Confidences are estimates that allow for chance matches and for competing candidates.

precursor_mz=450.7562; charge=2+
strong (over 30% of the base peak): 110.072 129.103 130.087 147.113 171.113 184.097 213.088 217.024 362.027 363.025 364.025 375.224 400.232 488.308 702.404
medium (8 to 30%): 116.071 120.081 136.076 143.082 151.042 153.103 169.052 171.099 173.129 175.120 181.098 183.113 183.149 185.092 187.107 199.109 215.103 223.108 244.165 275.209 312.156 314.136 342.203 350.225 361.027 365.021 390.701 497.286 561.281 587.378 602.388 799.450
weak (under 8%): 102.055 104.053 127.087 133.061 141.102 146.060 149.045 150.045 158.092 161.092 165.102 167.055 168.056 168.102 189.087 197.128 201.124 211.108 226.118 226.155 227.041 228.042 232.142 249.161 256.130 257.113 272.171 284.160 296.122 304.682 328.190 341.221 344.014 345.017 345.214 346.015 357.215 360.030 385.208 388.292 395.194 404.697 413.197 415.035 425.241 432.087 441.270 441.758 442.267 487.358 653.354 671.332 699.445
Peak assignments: 147.113 y1 +K, 375.224 y2 +K(+100.02), 488.308 y3 +L, 587.378 y4 +V, 702.404 y5 +D, 799.450 y6 +P, 400.232 y6++, 199.109 b2 +TP, 314.136 b3 +D, 129.103 y1-H2O, 130.087 y1-NH3, 357.215 y2-H2O, 181.098 b2-H2O, 296.122 b3-H2O, 395.194 b4-H2O, 171.113 a2, 312.156 internal-PDV, 328.190 internal-DVL, 425.241 internal-PDVL, 441.270 internal-VLK(+100.02), 653.354 internal-PDVLK(+100.02)
Peptide candidates:
  TPDVLK(+100.02)K | 0.99
Modified residues: succinylation on K6; Elemental formula: C40H69N9O14; Precursor mass error: +1.6 ppm; Share of listed intensity explained: 37%; From protein: Stress-induced-phosphoprotein 1 (Stip1, Q60864); Protein positions: 332-338; Measured neutral mass: 899.498 Da; Order not fixed by the main ion series: none

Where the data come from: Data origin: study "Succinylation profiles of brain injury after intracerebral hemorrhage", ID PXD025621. The sample was prepared from Mus musculus. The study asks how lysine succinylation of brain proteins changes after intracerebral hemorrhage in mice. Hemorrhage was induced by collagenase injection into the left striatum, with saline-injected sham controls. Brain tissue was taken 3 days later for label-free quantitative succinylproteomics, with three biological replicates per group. Conditions of this sample: strain: C57BL/6; material: brain tissue; treatment: sham (saline injection); time: 3 days after surgery; extract: succinyllysine-enriched peptides. The digesting enzyme was trypsin. Fragmentation was carried out by HCD, with Q Exactive HF as the instrument.